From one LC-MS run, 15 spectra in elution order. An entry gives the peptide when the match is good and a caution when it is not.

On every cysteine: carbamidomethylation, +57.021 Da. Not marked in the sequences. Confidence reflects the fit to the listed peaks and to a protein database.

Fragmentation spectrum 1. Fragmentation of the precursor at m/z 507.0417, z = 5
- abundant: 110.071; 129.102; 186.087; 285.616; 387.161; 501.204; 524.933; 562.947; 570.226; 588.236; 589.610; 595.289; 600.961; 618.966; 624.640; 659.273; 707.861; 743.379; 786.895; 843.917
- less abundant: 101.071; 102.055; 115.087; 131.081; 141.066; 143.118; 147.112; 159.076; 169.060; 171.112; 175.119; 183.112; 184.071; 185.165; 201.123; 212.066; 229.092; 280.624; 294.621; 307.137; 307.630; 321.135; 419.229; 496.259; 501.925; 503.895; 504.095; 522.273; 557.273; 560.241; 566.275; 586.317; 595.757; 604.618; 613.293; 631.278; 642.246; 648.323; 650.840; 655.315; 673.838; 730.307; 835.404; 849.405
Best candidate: RDDNSAANNSANEKERHDAIFR isolated at M+1 - 0.90
Modifications: none
Theoretical neutral mass: 2529.1705 Da
Share of listed intensity explained: 67%
Bonds covered: 13 of 21
Observed mass: 2530.172 Da (M+1 peak)
Residues the ladder does not order: R1-D3, E15-F21
Fragment annotation:
ion	m/z
y1	175.119
y8++	522.273
y9++	586.317
y10++	650.840
y11++	707.861
y12++	743.379
y13++	786.895
y13+++	524.933
y14++	843.917
y14+++	562.947
y15+++	600.961
y16+++	624.640
y17+++	648.323
b3	387.161
b4	501.204
b5	588.236
b5++	294.621
b6	659.273
b7	730.307
y14-NH3++	835.404
b5-H2O	570.226
b5-H2O++	285.616
b6-NH3	642.246
b6-H2O++	321.135
a5	560.241
a6	631.278
int SA-CO	131.081
int SA-H2O	141.066
int SA	159.076
int AN	186.087
int NN	229.092
immonium E	102.055
immonium H	110.071

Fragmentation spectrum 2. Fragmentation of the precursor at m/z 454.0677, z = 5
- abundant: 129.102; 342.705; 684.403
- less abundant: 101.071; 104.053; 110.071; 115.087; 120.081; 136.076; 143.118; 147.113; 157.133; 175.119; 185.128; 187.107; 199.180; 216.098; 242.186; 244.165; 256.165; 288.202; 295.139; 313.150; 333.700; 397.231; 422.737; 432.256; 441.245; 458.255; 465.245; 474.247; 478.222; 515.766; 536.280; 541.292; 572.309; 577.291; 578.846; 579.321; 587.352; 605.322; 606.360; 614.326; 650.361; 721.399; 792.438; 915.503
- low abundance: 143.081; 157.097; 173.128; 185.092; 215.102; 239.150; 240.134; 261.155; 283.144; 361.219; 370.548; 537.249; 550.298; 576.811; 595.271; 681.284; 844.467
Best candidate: LKPPTLIHGQAPSAGLPSQKPK isolated at M+1 - 0.90
Modifications: none
Theoretical neutral mass: 2264.3005 Da
Share of listed intensity explained: 40%
Bonds covered: 6 of 21
Observed mass: 2265.302 Da (M+1 peak)
Residues the ladder does not order: L1-K2, P3-A11, P12-L16, S18-K20
Fragment annotation:
ion	m/z
y1	147.113
y2	244.165
y5	587.352
y6	684.403
y6++	342.705
y11+++	370.548
b2	242.186
b11++	578.846
y1-H2O	129.102
y6-H2O++	333.700
int SAG	216.098
int PSQ-H2O	295.139
int PSQ	313.150
int PSQK	441.245
immonium Q	101.071
immonium H	110.071

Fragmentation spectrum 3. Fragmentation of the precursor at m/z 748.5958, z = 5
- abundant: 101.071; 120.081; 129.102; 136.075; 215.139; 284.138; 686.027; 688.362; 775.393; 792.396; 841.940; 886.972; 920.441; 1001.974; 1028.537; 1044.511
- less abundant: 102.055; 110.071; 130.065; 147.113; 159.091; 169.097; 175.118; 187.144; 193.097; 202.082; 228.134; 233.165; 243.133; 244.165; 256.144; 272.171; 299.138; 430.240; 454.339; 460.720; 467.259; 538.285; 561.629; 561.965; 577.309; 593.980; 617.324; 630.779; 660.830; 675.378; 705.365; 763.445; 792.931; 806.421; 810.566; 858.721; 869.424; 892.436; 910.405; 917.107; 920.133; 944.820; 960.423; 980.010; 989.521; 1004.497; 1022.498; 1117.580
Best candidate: LFHQHQEPAKPAVQAPWSTAEKGPLTISAQENVK isolated at M+1 - 0.90
Modifications: none
Theoretical neutral mass: 3736.9325 Da
Share of listed intensity explained: 51%
Bonds covered: 11 of 33
Observed mass: 3737.943 Da (M+1 peak)
Residues the ladder does not order: L1-E7, P8-Q14, S18-T19, A20-L25, T26-I27, Q30-V33
Fragment annotation:
ion	m/z
y1	147.113
y5	617.324
y6	688.362
y7	775.393
y9	989.521
y15++	792.931
y17++	886.972
y18++	980.010
y19++	1028.537
y19+++	686.027
b7	920.441
b7++	460.720
b14++	806.421
b15++	841.940
b15+++	561.629
b16+++	593.980
y1-H2O	129.102
a2	233.165
a7	892.436
int PAVQA	467.259
immonium Q	101.071
immonium E	102.055
immonium H	110.071
immonium F	120.081
immonium W	159.091
b15+++ isotope	561.965

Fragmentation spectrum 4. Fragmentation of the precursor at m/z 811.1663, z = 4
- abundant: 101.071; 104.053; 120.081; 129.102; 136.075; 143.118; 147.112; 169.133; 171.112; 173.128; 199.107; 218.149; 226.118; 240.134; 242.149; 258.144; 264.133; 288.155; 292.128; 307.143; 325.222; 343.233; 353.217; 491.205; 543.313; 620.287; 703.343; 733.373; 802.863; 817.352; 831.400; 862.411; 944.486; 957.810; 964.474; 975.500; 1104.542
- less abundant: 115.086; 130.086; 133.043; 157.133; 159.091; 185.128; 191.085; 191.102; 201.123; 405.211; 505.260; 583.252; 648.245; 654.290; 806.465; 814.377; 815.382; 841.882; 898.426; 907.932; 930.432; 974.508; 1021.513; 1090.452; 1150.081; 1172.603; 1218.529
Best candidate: VASLPGDFKQEEVGGVKEEAGGLLQCPEVAK - 0.90
Modifications: only the fixed ones
Theoretical neutral mass: 3240.6336 Da
Share of listed intensity explained: 45%
Bonds covered: 10 of 30
Observed mass: 3240.636 Da
Residues the ladder does not order: V1-A2, P5-E11, E12-L23, P27-V29
Fragment annotation:
ion	m/z
y1	147.112
y2	218.149
y5	543.313
y6	703.343
y7	831.400
y8	944.486
y27+++	957.810
b2	171.112
b3	258.144
b11	1172.603
y1-H2O	129.102
y1-NH3	130.086
y2-NH3	201.123
y7-NH3	814.377
b3-H2O	240.134
b4-H2O	353.217
a2	143.118
immonium Q	101.071
immonium F	120.081
immonium C(cam)	133.043
y7-NH3 isotope	815.382

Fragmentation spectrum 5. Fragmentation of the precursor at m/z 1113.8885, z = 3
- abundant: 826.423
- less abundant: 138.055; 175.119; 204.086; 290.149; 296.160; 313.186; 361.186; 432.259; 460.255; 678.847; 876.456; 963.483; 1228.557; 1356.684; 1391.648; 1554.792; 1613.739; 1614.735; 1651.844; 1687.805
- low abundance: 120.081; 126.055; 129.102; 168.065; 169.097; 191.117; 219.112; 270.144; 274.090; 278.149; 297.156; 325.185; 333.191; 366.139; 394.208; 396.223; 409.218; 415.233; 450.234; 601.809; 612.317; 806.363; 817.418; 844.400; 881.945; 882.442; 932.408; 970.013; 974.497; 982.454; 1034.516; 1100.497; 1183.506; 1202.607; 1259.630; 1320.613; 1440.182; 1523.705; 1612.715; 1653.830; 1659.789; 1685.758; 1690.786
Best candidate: AFAAVPTSHPPEDAPAQPPTPGPAASPEQLSFR isolated at M+1 - 0.90
Modifications: none
Theoretical neutral mass: 3337.6368 Da
Share of listed intensity explained: 76%
Bonds covered: 17 of 32
Observed mass: 3338.644 Da (M+1 peak)
Residues the ladder does not order: A1-F2, P6-H9, P10-D13, P15-Q17, P19-T20, P23-A24, P27-L30, S31-F32
Fragment annotation:
ion	m/z
y1	175.119
y3	409.218
y7	876.456
y8	963.483
y9	1034.516
y11	1202.607
y11++	601.809
y12	1259.630
y13	1356.684
y13++	678.847
y15	1554.792
y16	1651.844
y16++	826.423
y19++	974.497
y28++	1440.182
b2	219.112
b3	290.149
b4	361.186
b5	460.255
b9	882.442
b13	1320.613
b14	1391.648
b17	1687.805
b17++	844.400
y16-H2O++	817.418
y17-NH3++	881.945
a2	191.117
a4	333.191
a5	432.259
int AP	169.097
int PPT-H2O	278.149
int PPT	296.160
int PAQ	297.156
int PAQP	394.208
int PPTPG	450.234
immonium F	120.081

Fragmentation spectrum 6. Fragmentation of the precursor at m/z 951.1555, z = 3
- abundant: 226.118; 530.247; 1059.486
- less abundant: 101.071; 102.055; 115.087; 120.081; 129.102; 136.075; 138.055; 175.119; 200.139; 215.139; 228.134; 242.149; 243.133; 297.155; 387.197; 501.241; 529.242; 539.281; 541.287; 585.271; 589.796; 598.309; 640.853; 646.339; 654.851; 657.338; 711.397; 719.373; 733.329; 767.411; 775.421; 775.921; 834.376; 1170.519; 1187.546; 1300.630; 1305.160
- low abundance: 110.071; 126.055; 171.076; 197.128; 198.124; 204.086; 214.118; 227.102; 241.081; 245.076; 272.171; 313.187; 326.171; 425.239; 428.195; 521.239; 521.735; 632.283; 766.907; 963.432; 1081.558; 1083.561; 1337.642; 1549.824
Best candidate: EIPQAMTKPEVVNILQPQTTMNPDR isolated at M+1 - 0.90
Modifications: none
Theoretical neutral mass: 2849.4415 Da
Share of listed intensity explained: 69%
Bonds covered: 12 of 24
Observed mass: 2850.445 Da (M+1 peak)
Residues the ladder does not order: E1-I2, P3-A5, M6-N13, P17-Q18, P23-D24
Fragment annotation:
ion	m/z
y1	175.119
y3	387.197
y4	501.241
y5	632.283
y6	733.329
y7	834.376
y9	1059.486
y9++	530.247
y10	1187.546
y11	1300.630
b2	243.133
b5	539.281
b13++	719.373
b14++	775.921
y9-H2O++	521.239
y9-NH3++	521.735
y10-NH3	1170.519
y10-H2O++	585.271
b14-H2O++	766.907
a1	102.055
a2	215.139
int PQ-CO	198.124
int NI-CO	200.139
int VN	214.118
int PQ	226.118
int PE	227.102
int NI	228.134
int LQ	242.149
int PQA	297.155
int VVN	313.187
int PEV	326.171
int PEVV	425.239
int PQAM	428.195
int PQAMT	529.242
int PQAMTK	657.338
immonium Q	101.071
b14-H2O++ isotope	767.411

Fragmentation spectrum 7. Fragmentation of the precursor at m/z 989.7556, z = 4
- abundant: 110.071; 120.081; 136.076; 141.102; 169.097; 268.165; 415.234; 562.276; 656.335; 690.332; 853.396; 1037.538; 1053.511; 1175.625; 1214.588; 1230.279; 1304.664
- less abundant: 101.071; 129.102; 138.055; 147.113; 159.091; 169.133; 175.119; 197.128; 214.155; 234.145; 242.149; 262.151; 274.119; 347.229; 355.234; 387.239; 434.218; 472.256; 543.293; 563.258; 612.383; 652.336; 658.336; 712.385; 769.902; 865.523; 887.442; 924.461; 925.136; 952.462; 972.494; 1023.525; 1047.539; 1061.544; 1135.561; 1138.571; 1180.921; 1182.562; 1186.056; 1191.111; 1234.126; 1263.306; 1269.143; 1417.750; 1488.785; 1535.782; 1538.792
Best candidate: APVFGASWAPLSPHASGSLPSVYHPYIQPQGVPPAESR isolated at M+1 - 0.90
Modifications: none
Theoretical neutral mass: 3953.9853 Da
Share of listed intensity explained: 48%
Bonds covered: 14 of 37
Observed mass: 3954.993 Da (M+1 peak)
Residues the ladder does not order: A1-P2, S7-A9, P10-S12, P13-H14, A15-L19, P20-H24, P25-Q28, P29-V32, P33-E36
Fragment annotation:
ion	m/z
y1	175.119
y2	262.151
y6	656.335
y10	1037.538
y14	1538.792
y14++	769.902
y19++	1061.544
y24++	1269.143
y26+++	924.461
y29+++	1023.525
y34+++	1180.921
b2	169.097
b3	268.165
b4	415.234
b5	472.256
b6	543.293
b9	887.442
a2	141.102
a4	387.239
int PV-CO	169.133
int PV	197.128
int IQ-CO	214.155
int IQ	242.149
int SW	274.119
immonium Q	101.071
immonium H	110.071
immonium F	120.081
immonium Y	136.076
immonium W	159.091

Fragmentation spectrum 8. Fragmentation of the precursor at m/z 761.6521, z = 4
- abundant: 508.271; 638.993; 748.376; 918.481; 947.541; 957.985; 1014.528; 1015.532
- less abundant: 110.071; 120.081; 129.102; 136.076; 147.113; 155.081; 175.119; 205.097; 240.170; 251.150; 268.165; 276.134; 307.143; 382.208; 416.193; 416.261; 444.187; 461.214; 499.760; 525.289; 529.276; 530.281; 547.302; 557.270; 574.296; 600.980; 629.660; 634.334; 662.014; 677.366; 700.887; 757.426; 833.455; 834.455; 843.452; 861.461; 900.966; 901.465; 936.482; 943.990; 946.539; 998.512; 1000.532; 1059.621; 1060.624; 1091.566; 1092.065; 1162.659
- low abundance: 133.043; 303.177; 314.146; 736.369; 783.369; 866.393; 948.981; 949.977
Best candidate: HLDRVDSILLTHIGDDNLPGINSMLQR isolated at M+1 - 0.90
Modifications: none
Theoretical neutral mass: 3041.5717 Da
Share of listed intensity explained: 67%
Bonds covered: 19 of 26
Observed mass: 3042.579 Da (M+1 peak)
Residues the ladder does not order: H1-L2, D3-D6, S7-I8, T11-H12, G14-D15
Fragment annotation:
ion	m/z
y1	175.119
y2	303.177
y3	416.261
y4	547.302
y5	634.334
y6	748.376
y7	861.461
y8	918.481
y9	1015.532
y9++	508.271
b2	251.150
b6	736.369
b8	936.482
b9++	525.289
b10	1162.659
b12++	700.887
b13++	757.426
b15++	843.452
b16++	900.966
b16+++	600.980
b17++	957.985
b17+++	638.993
b18++	1014.528
b20++	1091.566
y9-NH3	998.512
y9-NH3++	499.760
b17-H2O++	948.981
int PG	155.081
int LPG	268.165
int NLPG	382.208
immonium H	110.071
b16++ isotope	901.465
b20++ isotope	1092.065

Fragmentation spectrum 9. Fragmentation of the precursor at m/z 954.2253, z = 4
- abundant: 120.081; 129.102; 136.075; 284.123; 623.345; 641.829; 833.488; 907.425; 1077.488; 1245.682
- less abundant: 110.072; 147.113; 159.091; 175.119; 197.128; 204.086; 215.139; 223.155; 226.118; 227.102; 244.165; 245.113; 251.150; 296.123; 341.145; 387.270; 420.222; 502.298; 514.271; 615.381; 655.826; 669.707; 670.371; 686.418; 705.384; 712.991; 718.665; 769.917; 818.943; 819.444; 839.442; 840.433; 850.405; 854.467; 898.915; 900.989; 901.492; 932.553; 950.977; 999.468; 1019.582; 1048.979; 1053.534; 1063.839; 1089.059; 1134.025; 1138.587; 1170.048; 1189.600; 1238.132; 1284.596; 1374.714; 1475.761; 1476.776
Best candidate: RPEAAKEEAAWASSSAGNPADGLATEPESVFALDVLR isolated at M+1 - 0.90
Modifications: none
Theoretical neutral mass: 3811.8653 Da
Share of listed intensity explained: 54%
Bonds covered: 18 of 36
Observed mass: 3812.872 Da (M+1 peak)
Residues the ladder does not order: R1-A10, W11-A12, S13-G17, P19-D21, P27-E28, V35-L36
Fragment annotation:
ion	m/z
y1	175.119
y3	387.270
y4	502.298
y5	615.381
y6	686.418
y7	833.488
y8	932.553
y9	1019.582
y11	1245.682
y11++	623.345
y12	1374.714
y13	1475.761
b10	1053.534
b12++	655.826
b17++	850.405
b18++	907.425
b21++	1048.979
b22++	1077.488
b22+++	718.665
b23++	1134.025
b26++	1284.596
b18-NH3++	898.915
int PE	227.102
int PAD	284.123
int PADG	341.145
immonium F	120.081
immonium W	159.091
y13 isotope	1476.776

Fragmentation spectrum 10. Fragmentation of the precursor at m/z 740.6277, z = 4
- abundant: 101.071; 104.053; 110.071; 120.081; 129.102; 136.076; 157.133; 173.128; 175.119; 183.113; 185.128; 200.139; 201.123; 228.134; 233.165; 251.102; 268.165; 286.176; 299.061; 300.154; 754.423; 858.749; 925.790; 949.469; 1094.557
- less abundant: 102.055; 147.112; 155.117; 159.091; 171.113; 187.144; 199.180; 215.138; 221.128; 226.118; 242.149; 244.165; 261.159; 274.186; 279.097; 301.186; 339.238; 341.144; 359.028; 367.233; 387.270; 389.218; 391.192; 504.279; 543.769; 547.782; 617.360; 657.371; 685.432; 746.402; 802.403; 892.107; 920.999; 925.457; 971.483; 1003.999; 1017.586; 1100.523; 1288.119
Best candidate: ALTVGGFIEEEKEDLLQHFSTANQGPK isolated at M+1 - 0.90
Modifications: none
Theoretical neutral mass: 2957.4771 Da
Share of listed intensity explained: 42%
Bonds covered: 11 of 26
Observed mass: 2958.482 Da (M+1 peak)
Residues the ladder does not order: A1-L2, G5-I8, E11-Q17, S20-Q24
Fragment annotation:
ion	m/z
y1	147.112
y2	244.165
y3	301.186
y8	802.403
y9	949.469
y10++	543.769
y17++	971.483
y19++	1100.523
y23+++	858.749
y25+++	925.457
b2	185.128
b3	286.176
y1-H2O	129.102
b3-H2O	268.165
b4-H2O	367.233
a2	157.133
immonium Q	101.071
immonium E	102.055
immonium H	110.071
immonium F	120.081
y25+++ isotope	925.790

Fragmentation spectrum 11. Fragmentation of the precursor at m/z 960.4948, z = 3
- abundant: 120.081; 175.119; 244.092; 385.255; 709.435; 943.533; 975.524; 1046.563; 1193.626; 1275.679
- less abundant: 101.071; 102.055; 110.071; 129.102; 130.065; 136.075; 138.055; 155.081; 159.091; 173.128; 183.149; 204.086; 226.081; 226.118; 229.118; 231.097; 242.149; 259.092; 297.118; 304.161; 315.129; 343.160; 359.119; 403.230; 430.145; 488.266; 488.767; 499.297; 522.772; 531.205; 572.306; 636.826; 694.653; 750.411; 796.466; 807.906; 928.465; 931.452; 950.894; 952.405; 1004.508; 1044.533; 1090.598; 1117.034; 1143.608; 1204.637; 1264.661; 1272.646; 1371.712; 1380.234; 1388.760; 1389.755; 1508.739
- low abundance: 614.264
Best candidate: AGLSLKDMDLVEVNEAFAPQYLAVER isolated at M+1 - 0.90
Modifications: none
Theoretical neutral mass: 2877.4582 Da
Share of listed intensity explained: 59%
Bonds covered: 14 of 25
Observed mass: 2878.463 Da (M+1 peak)
Residues the ladder does not order: A1-L3, S4-D9, N14-E15, P19-Q20, Y21-A23
Fragment annotation:
ion	m/z
y1	175.119
y2	304.161
y3	403.230
y6	750.411
y8	975.524
y8++	488.266
y9	1046.563
y10	1193.626
y11	1264.661
b3	242.149
b9	931.452
b10	1044.533
b10++	522.772
b11	1143.608
b11++	572.306
b12	1272.646
b12++	636.826
b13	1371.712
b15++	807.906
a2	101.071
int NE-H2O	226.081
int PQ	226.118
int DL	229.118
int NE	244.092
int NEA-H2O	297.118
int NEA	315.129
int EVN	343.160
immonium E	102.055
immonium F	120.081
immonium Y	136.075
y8++ isotope	488.767

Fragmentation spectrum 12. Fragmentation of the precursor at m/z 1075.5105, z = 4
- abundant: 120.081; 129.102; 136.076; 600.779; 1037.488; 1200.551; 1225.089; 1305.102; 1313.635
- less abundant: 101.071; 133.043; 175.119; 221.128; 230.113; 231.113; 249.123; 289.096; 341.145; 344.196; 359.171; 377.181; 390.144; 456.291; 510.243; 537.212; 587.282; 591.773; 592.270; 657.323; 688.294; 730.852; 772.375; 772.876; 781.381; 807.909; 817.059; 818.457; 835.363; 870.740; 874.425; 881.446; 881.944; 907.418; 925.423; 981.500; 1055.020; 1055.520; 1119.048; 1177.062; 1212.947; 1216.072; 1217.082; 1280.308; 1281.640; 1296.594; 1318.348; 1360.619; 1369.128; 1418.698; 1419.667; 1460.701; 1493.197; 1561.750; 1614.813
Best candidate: KGGVTENTSYYIFTQCPDGAFEAFPVHNWYNFTPLAR isolated at M+1 - 0.90
Modifications: only the fixed ones
Theoretical neutral mass: 4297.0004 Da
Share of listed intensity explained: 86%
Bonds covered: 17 of 36
Observed mass: 4298.013 Da (M+1 peak)
Residues the ladder does not order: K1-S9, P17-D18, G19-A20, F21-A23, P25-V26, N28-Y30, N31-T33, P34-A36
Fragment annotation:
ion	m/z
y1	175.119
y4	456.291
y7	818.457
y10	1281.640
y11	1418.698
y13	1614.813
y13++	807.909
y14++	881.446
y17++	1055.020
y19++	1119.048
y21++	1225.089
y21+++	817.059
y22++	1305.102
y23++	1369.128
y24++	1419.667
y25++	1493.197
b9	874.425
b10	1037.488
b11	1200.551
b11++	600.779
b12	1313.635
b12++	657.323
b13	1460.701
b13++	730.852
b14	1561.750
b14++	781.381
b16++	925.423
y6-NH3++	344.196
y21-H2O++	1216.072
y23-NH3++	1360.619
b10-H2O++	510.243
b11-H2O++	591.773
b11-NH3++	592.270
b14-H2O++	772.375
int FT-CO	221.128
int TQ	230.113
int FT-H2O	231.113
int FT	249.123
int QC	289.096
int PDGA	341.145
int FTQ-H2O	359.171
int FTQ	377.181
int TQC	390.144
int FTQC	537.212
int YYIF	587.282
immonium Q	101.071
immonium F	120.081
immonium C(cam)	133.043
immonium Y	136.076
b14-H2O++ isotope	772.876
y14++ isotope	881.944
y17++ isotope	1055.520

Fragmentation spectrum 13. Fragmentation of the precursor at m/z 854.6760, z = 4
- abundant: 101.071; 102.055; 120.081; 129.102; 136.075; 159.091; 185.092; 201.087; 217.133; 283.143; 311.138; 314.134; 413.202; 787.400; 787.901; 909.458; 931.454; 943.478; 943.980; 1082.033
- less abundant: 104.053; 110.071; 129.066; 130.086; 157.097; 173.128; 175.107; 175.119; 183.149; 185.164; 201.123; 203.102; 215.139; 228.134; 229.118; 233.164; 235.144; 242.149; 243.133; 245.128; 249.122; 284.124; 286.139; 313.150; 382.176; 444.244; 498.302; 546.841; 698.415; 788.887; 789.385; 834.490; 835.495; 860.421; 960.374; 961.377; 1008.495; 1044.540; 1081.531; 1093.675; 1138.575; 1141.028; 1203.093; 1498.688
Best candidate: TTQLIEMLHADMNVPFPEGFVIANDVDNKR isolated at M+1 - 0.90
Modifications: none
Theoretical neutral mass: 3413.6748 Da
Share of listed intensity explained: 47%
Bonds covered: 10 of 29
Observed mass: 3414.675 Da (M+1 peak)
Residues the ladder does not order: Q3-L4, I5-D11, M12-N13, P15-F16, P17-V21, N24-K29
Fragment annotation:
ion	m/z
y1	175.119
y7	860.421
y8	931.454
y9	1044.540
y14++	787.400
y16++	909.458
y19++	1081.531
b2	203.102
b4	444.244
b13	1498.688
b2-H2O	185.092
b3-H2O	313.150
b3-NH3	314.134
a2	175.107
int PEG	284.124
immonium Q	101.071
immonium E	102.055
immonium M	104.053
immonium H	110.071
immonium F	120.081
y14++ isotope	787.901
y19++ isotope	1082.033

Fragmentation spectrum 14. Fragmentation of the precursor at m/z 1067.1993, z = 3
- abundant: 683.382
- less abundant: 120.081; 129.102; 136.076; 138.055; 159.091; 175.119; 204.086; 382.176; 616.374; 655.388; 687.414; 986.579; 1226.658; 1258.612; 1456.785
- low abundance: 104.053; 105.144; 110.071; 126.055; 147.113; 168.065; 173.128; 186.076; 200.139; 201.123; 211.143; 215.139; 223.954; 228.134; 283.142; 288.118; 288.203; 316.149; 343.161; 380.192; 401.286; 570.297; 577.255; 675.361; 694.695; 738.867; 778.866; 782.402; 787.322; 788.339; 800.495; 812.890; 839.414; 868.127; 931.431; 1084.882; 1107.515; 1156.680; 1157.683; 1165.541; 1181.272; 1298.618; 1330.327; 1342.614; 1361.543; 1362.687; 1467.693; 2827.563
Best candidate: RNEVAIPPNAYDESWGQDGIWIASQLLR isolated at M+1 - 0.70 or RNEVAIPPN[+0.9840]AYDESWGQDGIWIASQLLR - 0.15
Observed mass: 3198.576 Da (M+1 peak)
Fragment annotation, assuming the first:
ion	m/z
y1	175.119
y2	288.203
y3	401.286
y5	616.374
y6	687.414
y7	800.495
y8	986.579
y10	1156.680
y13	1456.785
y22++	1258.612
b5	570.297
b6	683.382
b14++	778.866
a6	655.388
int IP	211.143
int NEV	343.161
int PPNA	380.192
immonium Y	136.076
immonium W	159.091
y10 isotope	1157.683

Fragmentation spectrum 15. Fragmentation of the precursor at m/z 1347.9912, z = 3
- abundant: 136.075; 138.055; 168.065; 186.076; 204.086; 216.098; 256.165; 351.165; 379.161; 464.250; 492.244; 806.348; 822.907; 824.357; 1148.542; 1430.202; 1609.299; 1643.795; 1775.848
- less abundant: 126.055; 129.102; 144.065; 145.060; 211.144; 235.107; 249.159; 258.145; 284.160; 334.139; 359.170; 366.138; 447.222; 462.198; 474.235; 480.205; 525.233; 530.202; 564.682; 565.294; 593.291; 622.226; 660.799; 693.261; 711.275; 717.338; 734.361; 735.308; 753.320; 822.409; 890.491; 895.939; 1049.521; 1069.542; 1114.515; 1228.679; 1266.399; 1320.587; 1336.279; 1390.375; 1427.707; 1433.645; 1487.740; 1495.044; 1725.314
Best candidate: SGAYITCAPFNPAATESIATNIFPLLGDPTSENKTDEK isolated at M+1 - 0.70 or SGAYITCAPFN[+0.9840]PAATESIATNIFPLLGDPTSENKTDEK - 0.20
Observed mass: 4040.952 Da (M+1 peak)
Fragment annotation, assuming the first:
ion	m/z
y6	734.361
y10	1148.542
y12	1320.587
y12++	660.799
y13++	717.338
y15	1643.795
y15++	822.409
y16++	895.939
y27++	1430.202
y30++	1609.299
b2	145.060
b3	216.098
b4	379.161
b5	492.244
b6	593.291
b7	753.320
b8	824.357
y1-H2O	129.102
y2-H2O	258.145
y6-NH3++	359.170
b5-H2O	474.235
b7-H2O	735.308
b8-H2O	806.348
a4	351.165
a5	464.250
a6	565.294
int PL	211.144
int AY	235.107
immonium Y	136.075
y15++ isotope	822.907

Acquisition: Sample source (organism): Homo sapiens. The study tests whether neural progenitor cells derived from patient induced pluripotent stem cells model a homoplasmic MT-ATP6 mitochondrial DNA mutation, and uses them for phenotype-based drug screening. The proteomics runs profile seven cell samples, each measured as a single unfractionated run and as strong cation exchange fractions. For digestion, trypsin was used. Fragmentation mode: HCD.